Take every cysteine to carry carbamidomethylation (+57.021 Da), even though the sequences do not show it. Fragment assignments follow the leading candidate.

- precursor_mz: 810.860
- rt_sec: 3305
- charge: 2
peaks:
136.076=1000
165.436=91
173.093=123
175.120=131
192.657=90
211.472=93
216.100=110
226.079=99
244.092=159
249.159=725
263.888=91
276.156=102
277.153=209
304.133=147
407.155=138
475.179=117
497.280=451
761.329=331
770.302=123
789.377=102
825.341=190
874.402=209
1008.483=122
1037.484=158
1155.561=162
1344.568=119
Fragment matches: 276.156 y2, 825.341 y7, 1344.568 y11, 277.153 b2, 761.329 y7-CH4SO, 1037.484 y9-CH4SO, 249.159 a2, 216.100 NE-CO internal, 244.092 NE internal, 407.155 NEY internal, 136.076 immonium Y
Putative peptide: YINEYLGM[+15.9949]SEEEK (fairly confident)
Modified residues: oxidation on M8
Elemental formula: C70H105N15O27S
Explained intensity: 60%
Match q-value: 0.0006
Protein's organism: Streptococcus pneumoniae
Neutral mass: 1619.705 Da
Order not shown by the fragments: Y1-I2, N3-L6, G7-E11, E12-K13

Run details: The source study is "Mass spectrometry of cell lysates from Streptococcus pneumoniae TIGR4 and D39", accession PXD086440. The study covers Streptococcus pneumoniae TIGR4 and Streptococcus pneumoniae D39. Recorded for this sample: strain: TIGR4; genotype: wild type; material: cell lysate; extract: size-exclusion fractions 4-5, >10 kDa, SDS-PAGE band. Proteolysis: trypsin. Run on Q Exactive HF.